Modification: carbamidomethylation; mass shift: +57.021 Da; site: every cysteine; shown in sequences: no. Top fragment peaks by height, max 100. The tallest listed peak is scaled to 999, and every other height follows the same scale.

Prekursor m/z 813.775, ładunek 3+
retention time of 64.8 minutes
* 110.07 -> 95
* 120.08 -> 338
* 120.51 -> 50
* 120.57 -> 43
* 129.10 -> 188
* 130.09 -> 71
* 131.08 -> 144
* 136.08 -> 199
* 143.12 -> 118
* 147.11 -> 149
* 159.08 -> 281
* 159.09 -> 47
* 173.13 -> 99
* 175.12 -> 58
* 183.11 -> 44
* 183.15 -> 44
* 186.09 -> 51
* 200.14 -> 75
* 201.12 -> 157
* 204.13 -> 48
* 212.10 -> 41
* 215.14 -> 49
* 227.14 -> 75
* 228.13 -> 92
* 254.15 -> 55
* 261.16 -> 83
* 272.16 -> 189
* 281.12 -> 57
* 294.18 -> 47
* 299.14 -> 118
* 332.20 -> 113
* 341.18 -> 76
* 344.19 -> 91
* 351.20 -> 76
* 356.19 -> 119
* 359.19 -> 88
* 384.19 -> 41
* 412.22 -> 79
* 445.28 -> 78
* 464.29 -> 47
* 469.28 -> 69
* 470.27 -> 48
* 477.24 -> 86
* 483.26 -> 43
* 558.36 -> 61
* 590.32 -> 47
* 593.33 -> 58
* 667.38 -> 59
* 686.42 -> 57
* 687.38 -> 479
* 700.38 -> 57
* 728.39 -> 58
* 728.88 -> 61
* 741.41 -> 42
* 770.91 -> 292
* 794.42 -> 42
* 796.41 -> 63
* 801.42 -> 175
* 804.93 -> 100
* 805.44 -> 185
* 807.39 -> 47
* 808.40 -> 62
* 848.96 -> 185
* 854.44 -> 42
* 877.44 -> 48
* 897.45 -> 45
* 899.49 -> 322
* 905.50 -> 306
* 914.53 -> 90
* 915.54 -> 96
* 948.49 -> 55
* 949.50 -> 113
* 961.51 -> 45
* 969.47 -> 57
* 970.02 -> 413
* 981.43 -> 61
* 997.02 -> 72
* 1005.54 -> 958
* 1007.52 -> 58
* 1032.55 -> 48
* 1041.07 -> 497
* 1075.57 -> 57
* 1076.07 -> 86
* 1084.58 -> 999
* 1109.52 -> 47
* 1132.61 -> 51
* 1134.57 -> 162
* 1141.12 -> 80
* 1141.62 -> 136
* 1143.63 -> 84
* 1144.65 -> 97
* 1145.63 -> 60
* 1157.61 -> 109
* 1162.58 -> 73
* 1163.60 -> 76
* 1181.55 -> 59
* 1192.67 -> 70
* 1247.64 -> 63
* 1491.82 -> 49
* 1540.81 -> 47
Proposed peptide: SALSAAELRPPVIEGFNPLSNTR [0.99]
Modifications: none
Calculated mass: 2438.2918 Da
Intensity explained: 62%
Bonds covered: 16 of 22
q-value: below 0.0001
Neutral mass: 2438.303 Da
Residues whose order the peaks leave open: S1-A2, P10-V12, E14-G15, S20-T22
Fragment assignments:
ion	m/z
imm. F	120.08
a2	131.08
b2	159.08
y1	175.12
int. NP	212.10
b3-H2O	254.15
b3	272.16
int. PPV	294.18
b4-H2O	341.18
y6^2	344.19
b4	359.19
b5-H2O	412.22
int. AELR	470.27
y4	477.24
b6-H2O	483.26
y5	590.32
int. PPVIEG	593.33
y6	687.38
y14^2	770.91
y7	801.42
y15^2	848.96
b9	899.49
y16^2	905.50
y8	948.49
y17-NH3^2	961.51
y17^2	970.02
y18-NH3^2	997.02
y18^2	1005.54
y19-NH3^2	1032.55
y19^2	1041.07
y20-H2O^2	1075.57
y20-NH3^2	1076.07
y20^2	1084.58
y21-NH3^2	1132.61
y10	1134.57
y21^2	1141.12
y21^2 isotope	1141.62
b12	1192.67
y11	1247.64
b15	1491.82
y14	1540.81
Apparently also in the isolation window: ISPYAEM[+15.9949]STGQLTQDLQLLANK, 3+, precursor 813.08. Ions: y1 147.11, b2 201.12, y2 261.16, y4 445.28, y5 558.36, y6 686.42, y8 914.53, y10 1143.63

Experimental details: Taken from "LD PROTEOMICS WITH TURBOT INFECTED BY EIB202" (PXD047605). The sample was obtained from Scophthalmus maximus. The sample: material: liver lipid droplets; time: 48 hours post-injection; treatment: PBS injection (control). Digestion enzyme: trypsin. Spectra from Q Exactive HF, fragmentation method HCD.